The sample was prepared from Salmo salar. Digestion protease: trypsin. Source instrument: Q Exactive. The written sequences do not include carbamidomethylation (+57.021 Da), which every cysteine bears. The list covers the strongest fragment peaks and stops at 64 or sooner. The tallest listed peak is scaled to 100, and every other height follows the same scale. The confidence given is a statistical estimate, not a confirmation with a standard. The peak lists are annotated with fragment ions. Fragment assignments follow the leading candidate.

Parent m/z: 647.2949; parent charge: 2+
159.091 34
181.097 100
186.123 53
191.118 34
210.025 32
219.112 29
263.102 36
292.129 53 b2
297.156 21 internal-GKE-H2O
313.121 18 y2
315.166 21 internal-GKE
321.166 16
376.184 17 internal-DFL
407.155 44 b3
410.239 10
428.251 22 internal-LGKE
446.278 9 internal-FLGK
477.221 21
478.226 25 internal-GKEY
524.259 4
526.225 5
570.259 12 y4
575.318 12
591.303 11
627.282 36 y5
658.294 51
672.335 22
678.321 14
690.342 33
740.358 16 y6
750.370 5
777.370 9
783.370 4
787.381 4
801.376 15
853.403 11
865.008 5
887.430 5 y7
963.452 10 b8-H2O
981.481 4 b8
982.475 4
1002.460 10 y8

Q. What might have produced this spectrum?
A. YQDFLGKEYM, 99%

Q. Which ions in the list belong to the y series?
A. y2, y4, y5, y6, y7 and y8.

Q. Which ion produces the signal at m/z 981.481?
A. m/z 981.481 represents b8, namely the first 8 residues (YQDFLGKE), charge 1+.

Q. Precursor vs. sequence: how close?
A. Theory gives m/z 647.2946; the error is then +0.4 ppm.

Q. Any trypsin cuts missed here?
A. It contains 1, located after K7.